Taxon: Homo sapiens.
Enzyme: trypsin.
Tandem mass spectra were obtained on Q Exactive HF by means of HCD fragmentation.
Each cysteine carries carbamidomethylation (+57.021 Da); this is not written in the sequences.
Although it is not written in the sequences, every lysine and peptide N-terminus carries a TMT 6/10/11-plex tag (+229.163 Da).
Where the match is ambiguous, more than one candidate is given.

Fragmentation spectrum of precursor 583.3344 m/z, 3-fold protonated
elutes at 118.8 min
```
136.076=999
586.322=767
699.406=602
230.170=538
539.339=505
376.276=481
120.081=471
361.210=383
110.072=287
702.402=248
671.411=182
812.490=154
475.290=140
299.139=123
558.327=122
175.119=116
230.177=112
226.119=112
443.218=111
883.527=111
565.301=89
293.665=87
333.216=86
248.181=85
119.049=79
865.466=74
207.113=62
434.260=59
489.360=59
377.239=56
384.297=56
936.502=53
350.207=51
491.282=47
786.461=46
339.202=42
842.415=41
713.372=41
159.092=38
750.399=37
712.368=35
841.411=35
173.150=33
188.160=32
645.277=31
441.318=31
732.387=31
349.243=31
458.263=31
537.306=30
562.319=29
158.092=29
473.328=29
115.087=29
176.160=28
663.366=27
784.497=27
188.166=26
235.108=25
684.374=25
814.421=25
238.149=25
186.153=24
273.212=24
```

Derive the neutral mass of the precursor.
Using (m/z − 1.00728) × 3, the mass is 1746.981 Da.

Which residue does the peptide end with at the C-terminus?
Lysine, K.

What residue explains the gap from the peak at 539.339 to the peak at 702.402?
For a gap of 163.063, the match is tyrosine (Y), with residue mass 163.063.

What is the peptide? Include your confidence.
MPQLLAYYYK
Confidence: 99%

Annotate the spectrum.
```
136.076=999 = immonium Y
586.322=767 = b3
699.406=602 = b4
230.170=538 = cleaved tag
539.339=505 = y2
376.276=481 = y1
120.081=471 = ?
361.210=383 = b1
110.072=287 = ?
702.402=248 = y3
671.411=182 = a4
812.490=154 = b5
475.290=140 = ?
299.139=123 = ?
558.327=122 = a3
175.119=116 = ?
230.177=112 = ?
226.119=112 = int. PQ
443.218=111 = ?
883.527=111 = b6
565.301=89 = ?
293.665=87 = ?
333.216=86 = a1
248.181=85 = ?
119.049=79 = ?
865.466=74 = y4
207.113=62 = int. AY-CO
434.260=59 = ?
489.360=59 = ?
377.239=56 = ?
384.297=56 = ?
936.502=53 = y5
350.207=51 = ?
491.282=47 = ?
786.461=46 = ?
339.202=42 = int. PQL
842.415=41 = ?
713.372=41 = ?
159.092=38 = ?
750.399=37 = ?
712.368=35 = ?
841.411=35 = ?
173.150=33 = ?
188.160=32 = ?
645.277=31 = ?
441.318=31 = ?
732.387=31 = ?
349.243=31 = ?
458.263=31 = b2
537.306=30 = ?
562.319=29 = ?
158.092=29 = ?
473.328=29 = ?
115.087=29 = ?
176.160=28 = ?
663.366=27 = ?
784.497=27 = a5
188.166=26 = ?
235.108=25 = int. AY
684.374=25 = ?
814.421=25 = ?
238.149=25 = ?
186.153=24 = ?
273.212=24 = ?
```

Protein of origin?
Conserved oligomeric Golgi complex subunit 7 (COG7, P83436), residues 217 to 226.